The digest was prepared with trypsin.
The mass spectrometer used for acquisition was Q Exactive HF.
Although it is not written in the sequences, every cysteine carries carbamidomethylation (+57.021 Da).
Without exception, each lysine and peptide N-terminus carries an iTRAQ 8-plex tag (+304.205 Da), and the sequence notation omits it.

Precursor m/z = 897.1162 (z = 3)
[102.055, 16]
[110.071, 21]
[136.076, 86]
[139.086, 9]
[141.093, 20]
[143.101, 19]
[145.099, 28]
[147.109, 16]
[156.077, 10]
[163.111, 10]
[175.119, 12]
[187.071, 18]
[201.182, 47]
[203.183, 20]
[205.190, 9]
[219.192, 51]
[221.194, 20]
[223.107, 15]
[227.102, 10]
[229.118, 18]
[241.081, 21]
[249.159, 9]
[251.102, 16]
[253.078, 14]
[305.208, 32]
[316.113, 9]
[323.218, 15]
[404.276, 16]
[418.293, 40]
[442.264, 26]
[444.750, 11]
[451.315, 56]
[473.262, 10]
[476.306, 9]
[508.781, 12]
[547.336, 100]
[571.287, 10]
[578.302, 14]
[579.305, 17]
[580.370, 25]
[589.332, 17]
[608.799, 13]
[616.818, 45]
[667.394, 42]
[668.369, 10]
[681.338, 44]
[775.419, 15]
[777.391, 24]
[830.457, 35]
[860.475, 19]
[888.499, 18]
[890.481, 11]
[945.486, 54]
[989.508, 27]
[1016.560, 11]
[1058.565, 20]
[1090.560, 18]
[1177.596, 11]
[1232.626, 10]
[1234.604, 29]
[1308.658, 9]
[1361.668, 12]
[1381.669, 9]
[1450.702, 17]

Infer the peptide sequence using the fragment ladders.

Taking the precursor at m/z 897.1162 with its charge of 3+, we get a neutral mass of 2688.327 Da.

Reading the y ions from the C-terminus, with water plus a proton (19.018) as the start:
y1 451.315: +432.297 = K(+304.21)
y2 580.370: +129.055 = E
y3 667.394: +87.024 = S
y4 830.457: +163.063 = Y
y5 945.486: +115.029 = D
y6 1058.565: +113.079 = L/I
y8 1308.658: +250.093 = a gap consistent with S + Y
The whole peptide (MH+) lies 1380.68 above the last y ion, matching unidentified residues

Take a proton (1.007) as the start and read the b series from the N-terminus:
b1 418.293: +417.286 = L/I with the terminal +304.21
b2 547.336: +129.043 = E
b? 860.475: +313.139 = unidentified residues
b? 989.508: +129.033 = E
b? 1090.560: +101.052 = T
b? 1177.596: +87.036 = S
b? 1234.604: +57.008 = G
b? 1381.669: +147.065 = F

Putting the steps together: LE<313.139>ETSGF<250.093>LDYSEK. This is not a full sequence. I and L are not distinguished.

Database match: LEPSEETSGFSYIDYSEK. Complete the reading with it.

Gap 313.139 -> PSE (313.127)
Gap 250.093 -> SY (250.095)
The peptide's calculated mass is 2688.327 Da.

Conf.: 99%
Explained peaks:
mz,ion
102.055,immonium E
136.076,immonium Y
223.107,internal-SY-CO
227.102,internal-EP
229.118,internal-ID
251.102,internal-SY
418.293,b1
451.315,y1
547.336,b2
580.370,y2
667.394,y3
830.457,y4
860.475,b5
945.486,y5
989.508,b6
1058.565,y6
1090.560,b7
1177.596,b8
1234.604,b9
1308.658,y8
1381.669,b10
1450.702,b11-H2O